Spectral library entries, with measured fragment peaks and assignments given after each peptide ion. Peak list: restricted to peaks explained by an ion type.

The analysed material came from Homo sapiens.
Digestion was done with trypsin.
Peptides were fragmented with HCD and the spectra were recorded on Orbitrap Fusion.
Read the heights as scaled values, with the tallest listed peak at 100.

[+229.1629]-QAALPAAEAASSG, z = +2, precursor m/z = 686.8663
141.066;1 int. AS-H2O
141.102;4 int. PA-CO
143.081;3 int. AA
145.060;4 y2-H2O
147.076;3 int. SS-CO
157.060;2 int. SS-H2O
159.076;2 int. AS
163.071;6 y2
169.097;14 int. PA
173.092;2 int. AE-CO
175.071;6 int. SS
183.076;1 int. AE-H2O
201.086;13 int. AE
212.103;2 int. AAS-H2O
230.113;2 int. AAS
230.170;9 whole tag
232.092;4 y3-H2O
240.134;17 int. PAA
250.103;2 y3
272.123;5 int. AAE
303.129;1 y4-H2O
330.233;1 a1
358.228;5 b1
369.176;16 int. PAAE
401.269;1 a2
429.265;9 b2
440.213;2 int. PAAEA
472.307;3 a3
500.302;36 b3
585.392;6 a4
613.385;100 b4
710.442;2 b5
753.479;3 a6
781.475;29 b6
824.522;1 a7
852.512;18 b7
953.560;1 a8
981.555;7 b8
1052.587;2 b9
Probability: 0.99

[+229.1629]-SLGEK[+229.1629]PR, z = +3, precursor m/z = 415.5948
157.108;5 y1-H2O
158.092;16 y1-NH3
175.118;32 y1
230.169;95 whole tag
255.144;41 y2-NH3
272.172;25 y2
289.209;7 a1
315.217;19 y3++
317.201;16 b1
408.250;13 y5++
409.588;5 precursor-H2O+++
430.283;6 b2
464.791;15 y6++
487.306;81 b3
544.326;100 int. GEK[+229.1629]
588.351;10 a4
616.346;23 b4
815.482;10 y5
Probability: 0.99

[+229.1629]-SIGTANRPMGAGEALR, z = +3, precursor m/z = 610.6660
157.133;7 int. AL-CO
158.093;18 y1-NH3
175.119;100 y1
185.128;4 int. AL
186.086;6 int. AN
187.071;4 int. GE
201.105;9 int. PM-CO
229.101;5 int. PM
230.170;38 whole tag
258.109;5 int. AGE
271.176;13 y2-NH3
289.205;10 a1
317.200;20 b1
357.156;5 int. PMGA
359.240;29 y3
402.288;7 a2
430.285;18 b2
465.270;15 b7++
487.307;18 b3
505.287;4 b8-NH3++
520.765;6 y10-NH3++
529.277;4 y10++
543.222;6 int. PMGAGE
545.306;6 y5
560.357;7 a4
570.343;8 b4-H2O
579.315;5 b9++
588.354;33 b4
604.654;6 precursor-H2O+++
604.990;9 precursor-NH3+++
607.829;4 b10++
616.341;8 y6
643.350;6 b11++
656.340;4 y7-NH3
659.391;21 b5
671.864;23 b12++
672.354;13 y13++
673.358;32 y7
700.851;12 y14++
727.875;6 b13-NH3++
736.378;68 b13++
757.402;13 y15++
771.897;25 b14++
773.427;15 b6
804.398;20 y8
883.457;5 y9-H2O
901.455;93 y9
912.513;15 b7-NH3
1040.520;6 y10-NH3
1154.565;6 y11-NH3
1383.660;7 y14-NH3
1471.755;8 b13
Probability: 0.99